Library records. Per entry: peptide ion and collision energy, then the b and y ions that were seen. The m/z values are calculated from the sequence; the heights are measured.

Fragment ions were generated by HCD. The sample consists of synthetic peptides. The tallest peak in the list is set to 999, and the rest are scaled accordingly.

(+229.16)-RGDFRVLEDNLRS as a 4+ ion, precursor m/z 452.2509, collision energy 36
106.050: 90 "y1"; 193.639: 60 "b1^2+"; 262.151: 150 "y2"
279.664: 799 "b3^2+"; 287.835: 200 "b5^3+"; 320.857: 30 "b6^3+"
353.198: 30 "b4^2+"; 358.552: 70 "b7^3+"; 375.235: 220 "y3"
401.566: 170 "b8^3+"; 431.248: 509 "b5^2+"; 439.909: 999 "b9^3+"
455.237: 50 "y11^3+"; 477.923: 589 "b10^3+"; 489.278: 619 "y4"
515.618: 140 "b11^3+"; 551.304: 50 "y9^2+"; 558.320: 70 "b3"
601.846: 90 "b8^2+"; 604.305: 370 "y5"; 624.838: 410 "y10^2+"
659.359: 250 "b9^2+"; 716.381: 370 "b10^2+"; 733.348: 250 "y6"
846.432: 100 "y7"; 945.500: 50 "y8"

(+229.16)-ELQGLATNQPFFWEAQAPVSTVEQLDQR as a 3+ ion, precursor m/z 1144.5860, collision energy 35
175.119: 150 "y1"; 303.178: 619 "y2"; 359.213: 110 "b1"
418.204: 90 "y3"; 472.297: 90 "b2"; 600.355: 150 "b3"
657.377: 210 "b4"; 659.347: 90 "y5"; 770.461: 390 "b5"
788.390: 130 "y6"; 841.498: 450 "b6"; 887.458: 90 "y7"
942.546: 220 "b7"; 988.506: 110 "y8"; 1056.589: 250 "b8"
1075.538: 250 "y9"; 1184.647: 689 "b9"; 1271.659: 999 "y11"
1342.696: 350 "y12"; 1428.768: 110 "b11"; 1470.755: 110 "y13"
1541.792: 150 "y14"; 1575.837: 90 "b12"; 1670.834: 60 "y15"
1856.914: 60 "y16"

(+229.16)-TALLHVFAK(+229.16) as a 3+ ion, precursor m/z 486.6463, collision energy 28
376.276: 100 "y1"; 383.245: 999 "b5^2+"; 402.255: 20 "b2"
415.758: 70 "y5^2+"; 432.779: 340 "b6^2+"; 447.313: 250 "y2"
506.313: 70 "b7^2+"; 515.339: 110 "b3"; 541.832: 30 "b8^2+"
594.381: 669 "y3"; 628.423: 500 "b4"; 693.450: 230 "y4"
765.482: 50 "b5"

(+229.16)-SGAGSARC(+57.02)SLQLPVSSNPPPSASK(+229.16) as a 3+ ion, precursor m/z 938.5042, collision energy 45
317.202: 200 "b1"; 359.718: 200 "y5^2+"; 374.224: 110 "b2"
376.276: 470 "y1"; 408.245: 340 "y6^2+"; 445.261: 140 "b3"
456.771: 20 "y7^2+"; 463.308: 539 "y2"; 502.282: 130 "b4"
532.261: 70 "b9^2+"; 534.345: 380 "y3"; 588.803: 100 "b10^2+"
589.314: 380 "b5"; 621.377: 579 "y4"; 652.833: 629 "b11^2+"
660.351: 260 "b6"; 709.375: 260 "b12^2+"; 718.430: 999 "y5"
755.427: 30 "y13^2+"; 757.901: 110 "b13^2+"; 807.435: 90 "b14^2+"
815.482: 849 "y6"; 850.951: 30 "b15^2+"; 912.535: 300 "y7"
951.489: 40 "b17^2+"; 1063.515: 40 "b9"; 1176.599: 120 "b10"
1304.658: 120 "b11"; 1417.742: 40 "b12"

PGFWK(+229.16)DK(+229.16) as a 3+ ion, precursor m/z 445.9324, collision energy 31
155.081: 260 "b2"; 302.150: 90 "b3"; 376.276: 140 "y1"
423.247: 50 "b5^2+"; 424.784: 370 "y3^2+"; 480.761: 20 "b6^2+"
491.303: 140 "y2"; 517.824: 559 "y4^2+"; 591.358: 400 "y5^2+"
619.869: 999 "y6^2+"

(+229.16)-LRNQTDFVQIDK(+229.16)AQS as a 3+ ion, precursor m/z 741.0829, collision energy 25
479.269: 999 "b6^2+"; 602.338: 333 "b8^2+"; 666.367: 666 "b9^2+"
722.909: 333 "b10^2+"; 780.423: 333 "b11^2+"

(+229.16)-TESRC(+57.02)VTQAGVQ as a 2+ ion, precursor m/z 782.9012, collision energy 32
147.076: 350 "y1"; 246.145: 80 "y2"; 303.166: 20 "y3"
331.218: 50 "b1"; 374.203: 70 "y4"; 460.260: 110 "b2"
481.750: 20 "b6^2+"; 532.274: 30 "b7^2+"; 596.303: 180 "b8^2+"
631.822: 220 "b9^2+"; 660.332: 699 "b10^2+"; 703.394: 30 "b4"
709.867: 999 "b11^2+"; 962.493: 30 "b6"; 1063.540: 40 "b7"
1105.542: 70 "y10"; 1191.599: 40 "b8"; 1262.636: 40 "b9"
1319.657: 60 "b10"; 1418.726: 50 "b11"

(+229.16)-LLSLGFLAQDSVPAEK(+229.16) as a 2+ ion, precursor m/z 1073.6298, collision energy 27
343.254: 150 "b1"; 376.276: 240 "y1"; 456.338: 210 "b2"
505.318: 70 "y2"; 543.370: 140 "b3"; 576.355: 20 "y3"
656.454: 210 "b4"; 673.408: 999 "y4"; 713.476: 110 "b5"
772.477: 50 "y5"; 859.509: 270 "y6"; 860.544: 180 "b6"
902.506: 10 "y15^2+"; 973.628: 170 "b7"; 974.536: 80 "y7"
1044.666: 120 "b8"; 1102.594: 90 "y8"; 1172.724: 50 "b9"
1173.631: 120 "y9"; 1286.715: 50 "y10"; 1287.751: 130 "b10"
1374.783: 30 "b11"; 1433.784: 20 "y11"; 1473.851: 100 "b12"
1490.805: 50 "y12"; 1603.889: 10 "y13"; 1690.921: 10 "y14"